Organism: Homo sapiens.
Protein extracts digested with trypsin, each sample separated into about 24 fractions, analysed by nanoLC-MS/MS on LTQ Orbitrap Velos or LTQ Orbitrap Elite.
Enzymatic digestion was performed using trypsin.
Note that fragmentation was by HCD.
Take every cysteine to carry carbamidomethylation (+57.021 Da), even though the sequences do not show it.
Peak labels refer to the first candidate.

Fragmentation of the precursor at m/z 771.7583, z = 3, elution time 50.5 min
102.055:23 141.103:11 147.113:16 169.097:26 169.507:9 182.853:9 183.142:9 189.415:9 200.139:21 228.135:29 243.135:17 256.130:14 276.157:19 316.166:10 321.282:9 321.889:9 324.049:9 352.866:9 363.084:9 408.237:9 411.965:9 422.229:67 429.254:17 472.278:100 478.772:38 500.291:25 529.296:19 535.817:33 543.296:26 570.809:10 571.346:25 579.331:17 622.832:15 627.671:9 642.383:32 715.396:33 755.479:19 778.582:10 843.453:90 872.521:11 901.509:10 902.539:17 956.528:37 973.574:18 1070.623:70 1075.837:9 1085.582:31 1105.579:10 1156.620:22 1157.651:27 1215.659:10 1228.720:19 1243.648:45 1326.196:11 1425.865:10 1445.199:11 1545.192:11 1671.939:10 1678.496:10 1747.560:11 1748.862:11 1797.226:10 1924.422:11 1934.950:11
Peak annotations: 102.055 is immonium E; 141.103 is PA-CO internal; 147.113 is y1; 169.097 is PA internal; 200.139 is VQ-CO internal; 228.135 is VQ internal; 243.135 is LE internal; 256.130 is ASP internal; 276.157 is y2; 316.166 is PAF internal; 422.229 is b7++; 429.254 is PAFL internal; 472.278 is y4; 478.772 is b8++; 500.291 is PAFLA internal; 529.296 is b4; 535.817 is y10++; 543.296 is b9++; 571.346 is y5; 579.331 is y11++; 642.383 is y6; 715.396 is b6; 843.453 is b7; 902.539 is y8; 956.528 is b8; 973.574 is y9; 1070.623 is y10; 1085.582 is b9; 1156.620 is b10; 1157.651 is y11; 1215.659 is a11; 1243.648 is b11
Best candidate: CIRVSVQLEASPAFLAVPVEK
Probability: 99%
Modified residues: only the fixed ones
Calculated mass: 2312.2562 Da
Precursor error: -1.4 ppm
Backbone bonds with an ion: 14 of 20
Species: Homo sapiens
Neutral mass: 2312.253 Da
Order not shown by the fragments: C1-V4, S5-V6, F14-L15, P18-V19